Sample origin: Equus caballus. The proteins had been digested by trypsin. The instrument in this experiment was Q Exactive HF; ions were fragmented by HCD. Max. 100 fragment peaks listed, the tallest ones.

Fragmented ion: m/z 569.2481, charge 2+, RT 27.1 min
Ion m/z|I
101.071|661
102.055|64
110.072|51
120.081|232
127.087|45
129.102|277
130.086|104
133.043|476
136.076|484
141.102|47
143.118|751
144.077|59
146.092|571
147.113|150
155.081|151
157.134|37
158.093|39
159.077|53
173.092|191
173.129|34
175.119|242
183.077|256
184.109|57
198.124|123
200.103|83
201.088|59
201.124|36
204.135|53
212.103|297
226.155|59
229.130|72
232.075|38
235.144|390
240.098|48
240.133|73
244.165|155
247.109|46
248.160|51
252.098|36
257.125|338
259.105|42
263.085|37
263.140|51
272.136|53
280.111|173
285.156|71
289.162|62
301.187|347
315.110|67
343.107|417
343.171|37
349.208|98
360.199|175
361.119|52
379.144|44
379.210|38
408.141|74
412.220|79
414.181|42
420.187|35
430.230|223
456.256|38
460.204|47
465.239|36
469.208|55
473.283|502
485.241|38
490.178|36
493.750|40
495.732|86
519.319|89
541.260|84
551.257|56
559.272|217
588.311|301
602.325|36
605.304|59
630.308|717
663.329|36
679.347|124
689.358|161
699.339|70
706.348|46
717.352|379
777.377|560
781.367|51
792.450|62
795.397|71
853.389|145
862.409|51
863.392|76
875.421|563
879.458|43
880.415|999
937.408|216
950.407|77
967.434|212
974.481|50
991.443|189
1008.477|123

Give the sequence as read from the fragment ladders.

The precursor is at m/z 569.2481, its charge is 2+, and its neutral mass is 1136.482 Da.

y ions, from the C-terminus, starting at water plus a proton (19.018):
y1 147.113: +128.095 = K
y2 244.165: +97.052 = P
y3 301.187: +57.022 = G
y4 430.230: +129.043 = E
y5 559.272: +129.042 = E
y6 630.308: +71.036 = A
y7 777.377: +147.069 = F
y8 937.408: +160.031 = C(+57.02)
Intact peptide (MH+) less the final y ion: 200.08 = a gap consistent with A + E

b ladder, starting at 1.007 for a proton, read from the N-terminus:
b2 201.088: +200.081 = a gap consistent with A + E
b3 361.119: +160.031 = C(+57.02)

Together the steps give [gap 200.081]C(+57.02)FAEEGPK, with each open stretch written as its mass.

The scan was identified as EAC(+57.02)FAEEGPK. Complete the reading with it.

EA weighs 200.080, for the gap of 200.081.
The peptide's calculated mass is 1136.481 Da.

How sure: 99%
Interpreted peaks: [(147.113, "y1"), (244.165, "y2"), (301.187, "y3"), (430.230, "y4"), (559.272, "y5"), (630.308, "y6"), (777.377, "y7"), (937.408, "y8"), (469.208, "y8++"), (201.088, "b2"), (361.119, "b3"), (129.102, "y1-H2O"), (130.086, "y1-NH3"), (226.155, "y2-H2O"), (412.220, "y4-H2O"), (541.260, "y5-H2O"), (460.204, "y8-H2O++"), (183.077, "b2-H2O"), (343.107, "b3-H2O"), (490.178, "b4-H2O"), (102.055, "a1"), (173.092, "a2"), (379.144, "int AC(+57.02)F"), (120.081, "immonium F"), (133.043, "immonium C(cam)")]